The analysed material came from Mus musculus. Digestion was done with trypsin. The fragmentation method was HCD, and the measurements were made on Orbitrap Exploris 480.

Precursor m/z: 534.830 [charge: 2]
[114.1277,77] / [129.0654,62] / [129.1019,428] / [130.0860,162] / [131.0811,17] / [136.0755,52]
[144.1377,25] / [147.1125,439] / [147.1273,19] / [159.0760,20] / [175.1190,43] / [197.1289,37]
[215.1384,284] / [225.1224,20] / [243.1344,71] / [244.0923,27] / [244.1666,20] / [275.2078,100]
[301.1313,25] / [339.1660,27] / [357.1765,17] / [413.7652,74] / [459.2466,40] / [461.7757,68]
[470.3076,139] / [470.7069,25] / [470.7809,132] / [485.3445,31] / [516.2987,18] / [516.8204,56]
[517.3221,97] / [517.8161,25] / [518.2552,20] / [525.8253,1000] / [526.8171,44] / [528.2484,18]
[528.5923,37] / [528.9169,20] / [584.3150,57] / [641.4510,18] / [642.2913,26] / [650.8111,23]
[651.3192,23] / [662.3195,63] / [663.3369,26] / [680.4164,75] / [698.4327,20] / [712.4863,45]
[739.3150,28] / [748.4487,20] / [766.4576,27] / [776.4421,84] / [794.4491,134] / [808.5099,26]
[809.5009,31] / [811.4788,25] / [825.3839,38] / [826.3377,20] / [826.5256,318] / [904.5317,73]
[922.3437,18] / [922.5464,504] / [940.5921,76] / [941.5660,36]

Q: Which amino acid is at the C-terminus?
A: Lysine (K)

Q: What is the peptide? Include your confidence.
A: EINARPIKK (prob. 0.99)

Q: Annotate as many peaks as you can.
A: 525.8253 precursor-H2O(2+), 922.5464 b8, 147.1125 y1, 129.1019 y1-H2O, 826.5256 y7, 215.1384 a2, 130.0860 y1-NH3, 470.3076 y8(2+), 794.4491 b7, 275.2078 y2, 776.4421 b7-H2O, 413.7652 y7(2+), 904.5317 b8-H2O, 243.1344 b2, 461.7757 b8(2+), 584.3150 b5, 712.4863 y6, 809.5009 y7-NH3, 485.3445 y4, 339.1660 b3-H2O, 766.4576 a7, 225.1224 b2-H2O, 641.4510 y5, 357.1765 b3

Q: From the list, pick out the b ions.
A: b2, b3, b5, b7 and b8.

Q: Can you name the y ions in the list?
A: y1, y2, y4, y5, y6, y7 and y8.

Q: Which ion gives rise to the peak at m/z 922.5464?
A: m/z: 922.5464 | Ion: b8 | Description: the first 8 residues (EINARPIK), charge 1+

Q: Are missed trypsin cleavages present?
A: 1: after K8.